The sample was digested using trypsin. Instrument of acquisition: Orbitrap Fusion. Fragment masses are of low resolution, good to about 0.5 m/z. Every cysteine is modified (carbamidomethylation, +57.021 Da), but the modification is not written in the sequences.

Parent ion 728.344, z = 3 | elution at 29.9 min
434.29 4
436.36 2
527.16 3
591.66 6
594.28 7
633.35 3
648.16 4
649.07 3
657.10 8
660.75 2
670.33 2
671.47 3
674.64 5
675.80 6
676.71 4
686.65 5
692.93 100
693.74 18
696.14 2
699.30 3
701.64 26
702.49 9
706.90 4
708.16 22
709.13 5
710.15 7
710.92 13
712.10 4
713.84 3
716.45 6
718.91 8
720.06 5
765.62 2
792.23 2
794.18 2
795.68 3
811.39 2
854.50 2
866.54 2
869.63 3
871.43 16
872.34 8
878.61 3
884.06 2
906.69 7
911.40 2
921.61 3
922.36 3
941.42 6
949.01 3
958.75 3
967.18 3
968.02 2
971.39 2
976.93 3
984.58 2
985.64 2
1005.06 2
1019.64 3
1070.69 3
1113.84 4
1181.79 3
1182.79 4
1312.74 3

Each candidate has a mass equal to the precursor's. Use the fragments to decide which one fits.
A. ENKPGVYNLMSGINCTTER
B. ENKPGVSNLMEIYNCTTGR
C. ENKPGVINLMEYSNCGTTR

B (ENKPGVSNLMEIYNCTTGR). Series b and y, matched ions: 3 for A, 15 for B and 7 for C.

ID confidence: 99%
Fragment annotation: [(434.29, "y4"), (594.28, "y5"), (657.10, "b12^2"), (708.16, "y6"), (709.13, "y6 isotope"), (871.43, "y7"), (872.34, "y7 isotope"), (984.58, "y8"), (1005.06, "b18^2"), (1312.74, "b12")]